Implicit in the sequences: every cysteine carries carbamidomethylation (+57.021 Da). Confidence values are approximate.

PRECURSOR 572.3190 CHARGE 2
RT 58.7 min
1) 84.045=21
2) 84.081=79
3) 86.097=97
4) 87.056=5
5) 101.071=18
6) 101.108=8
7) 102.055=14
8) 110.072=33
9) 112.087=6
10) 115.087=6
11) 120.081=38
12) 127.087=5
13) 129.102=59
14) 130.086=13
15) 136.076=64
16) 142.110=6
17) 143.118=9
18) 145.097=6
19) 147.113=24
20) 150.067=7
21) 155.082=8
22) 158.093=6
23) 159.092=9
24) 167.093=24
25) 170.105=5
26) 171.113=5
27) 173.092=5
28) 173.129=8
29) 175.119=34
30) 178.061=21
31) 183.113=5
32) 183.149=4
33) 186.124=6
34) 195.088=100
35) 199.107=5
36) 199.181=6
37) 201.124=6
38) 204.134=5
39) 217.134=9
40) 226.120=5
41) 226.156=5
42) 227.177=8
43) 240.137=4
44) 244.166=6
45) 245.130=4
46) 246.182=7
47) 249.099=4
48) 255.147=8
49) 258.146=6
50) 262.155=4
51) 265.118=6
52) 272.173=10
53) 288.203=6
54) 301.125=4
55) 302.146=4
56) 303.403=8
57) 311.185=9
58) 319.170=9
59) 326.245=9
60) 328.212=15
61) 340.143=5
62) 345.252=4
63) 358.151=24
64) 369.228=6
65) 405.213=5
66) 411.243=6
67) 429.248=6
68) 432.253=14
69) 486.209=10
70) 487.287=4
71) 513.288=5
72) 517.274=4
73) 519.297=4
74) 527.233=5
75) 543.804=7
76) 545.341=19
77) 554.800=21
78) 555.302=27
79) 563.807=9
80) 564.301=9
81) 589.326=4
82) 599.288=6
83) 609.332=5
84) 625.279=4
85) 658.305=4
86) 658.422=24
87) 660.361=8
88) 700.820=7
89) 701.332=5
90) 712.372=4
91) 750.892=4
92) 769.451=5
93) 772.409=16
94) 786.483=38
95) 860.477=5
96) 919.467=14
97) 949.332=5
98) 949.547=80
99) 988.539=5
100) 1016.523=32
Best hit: GHYQLLLSGR (0.99)
Theoretical neutral mass: 1142.6196 Da | Error: +3.3 ppm | Source protein: E3 ubiquitin-protein ligase MYCBP2 (MYCBP2, O75592) | Position in protein: 62-71 | Measured neutral mass: 1142.623 Da
Identified fragments: 84.045 = imm Q-NH3, 86.097 = imm L/I, 101.071 = imm Q, 110.072 = imm H, 112.087 = imm R-NH3, 136.076 = imm Y, 158.093 = y1-NH3, 167.093 = a2, 173.129 = internal LS-CO, 175.119 = y1, 183.113 = internal LS-H2O, 195.088 = b2, 199.181 = internal LL-CO, 201.124 = internal LS, 227.177 = internal LL, 258.146 = internal LSG, 302.146 = y3-NH3, 319.170 = y3, 340.143 = b3-H2O, 358.151 = b3, 405.213 = internal YQL, 432.253 = y4, 486.209 = b4, 543.804 = y9++, 545.341 = y5, 563.807 = precursor-NH3++, 599.288 = b5, 658.422 = y6, 712.372 = b6, 769.451 = y7-NH3, 786.483 = y7, 949.547 = y8

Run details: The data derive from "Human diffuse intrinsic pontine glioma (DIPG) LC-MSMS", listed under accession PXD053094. The biological material was derived from Homo sapiens. Sample details: material: anti-Flag immunoprecipitate from whole-cell lysate; extract: Flag affinity pull-down, SDS-PAGE gel bands. Proteins were proteolysed with trypsin. Spectra were recorded on Q Exactive HF using HCD fragmentation.